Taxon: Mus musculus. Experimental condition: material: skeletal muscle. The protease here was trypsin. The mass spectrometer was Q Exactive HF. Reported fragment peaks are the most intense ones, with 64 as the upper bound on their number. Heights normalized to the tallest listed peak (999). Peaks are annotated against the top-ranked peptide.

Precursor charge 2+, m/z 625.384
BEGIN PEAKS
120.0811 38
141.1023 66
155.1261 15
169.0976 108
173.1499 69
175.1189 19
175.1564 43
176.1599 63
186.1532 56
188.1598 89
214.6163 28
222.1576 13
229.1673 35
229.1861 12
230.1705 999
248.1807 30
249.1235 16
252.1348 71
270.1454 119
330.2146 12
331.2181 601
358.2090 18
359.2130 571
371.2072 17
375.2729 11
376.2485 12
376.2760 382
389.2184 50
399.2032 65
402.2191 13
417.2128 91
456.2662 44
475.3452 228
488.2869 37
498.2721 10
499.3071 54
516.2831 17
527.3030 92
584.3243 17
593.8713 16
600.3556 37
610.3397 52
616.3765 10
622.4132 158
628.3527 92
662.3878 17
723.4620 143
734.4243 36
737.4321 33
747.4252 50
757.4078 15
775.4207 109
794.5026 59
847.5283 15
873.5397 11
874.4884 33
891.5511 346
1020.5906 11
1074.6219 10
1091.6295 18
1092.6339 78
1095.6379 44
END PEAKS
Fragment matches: y1 376.2760; y2 475.3452; y3 622.4132; y4 723.4620; y5 794.5026; y6 891.5511; b1 359.2130; b2 456.2662; b3 527.3030; b4 628.3527; b5 775.4207; b6 874.4884; y6-H2O 873.5397; b4-H2O 610.3397; b5-H2O 757.4078; a1 331.2181; a3 499.3071; a4 600.3556; a5 747.4252; precursor-H2O^2 616.3765; PA-CO internal 141.1023; PA internal 169.0976; TF internal 249.1235; PAT-H2O internal 252.1348; PAT internal 270.1454; PATF internal 417.2128; PATFV internal 516.2831; immonium F 120.0811; intact tag 230.1705
Proposed peptide: [TMT6plex]-EPATFVK[TMT6plex], probability 99%
PTMs: a TMT 6/10/11-plex tag on the N-terminus and a TMT 6/10/11-plex tag on K7
Calculated monoisotopic mass: 1248.7484 Da
Cleavages seen: 6 of 6
Taxon: Mus musculus
Precursor neutral mass: 1248.753 Da
Order not fixed by the main ion series: none